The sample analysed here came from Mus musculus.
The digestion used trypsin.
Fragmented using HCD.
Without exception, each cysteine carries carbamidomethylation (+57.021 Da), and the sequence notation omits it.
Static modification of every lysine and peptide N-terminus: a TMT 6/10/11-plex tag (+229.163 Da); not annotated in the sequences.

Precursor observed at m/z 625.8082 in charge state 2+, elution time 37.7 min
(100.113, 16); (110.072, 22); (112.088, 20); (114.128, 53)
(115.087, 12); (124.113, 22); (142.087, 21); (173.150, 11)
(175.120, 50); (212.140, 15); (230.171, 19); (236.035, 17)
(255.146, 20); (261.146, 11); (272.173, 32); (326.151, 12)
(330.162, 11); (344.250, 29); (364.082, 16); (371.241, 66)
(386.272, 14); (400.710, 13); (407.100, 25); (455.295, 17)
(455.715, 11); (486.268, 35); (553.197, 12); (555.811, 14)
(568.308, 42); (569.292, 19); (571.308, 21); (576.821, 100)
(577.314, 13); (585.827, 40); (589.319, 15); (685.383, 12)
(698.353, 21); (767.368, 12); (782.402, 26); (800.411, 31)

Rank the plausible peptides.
{"RS[Phospho]PDDVPR": "99%"}

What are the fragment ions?
  175.120 y1
  272.173 y2
  371.241 y3
  486.268 y4
  698.353 y6
  386.272 b1
  255.146 y2-NH3
  767.368 y7-H3PO4
  455.295 b2-H3PO4
  782.402 b5-H3PO4
  576.821 prec-H3PO4++
  112.088 immonium R-NH3
  230.171 tag ion

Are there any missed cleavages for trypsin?
Count: 1. Location: after R1.

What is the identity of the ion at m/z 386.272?
m/z: 386.272 | Ion: b1 | Description: the first residue (R), charge 1+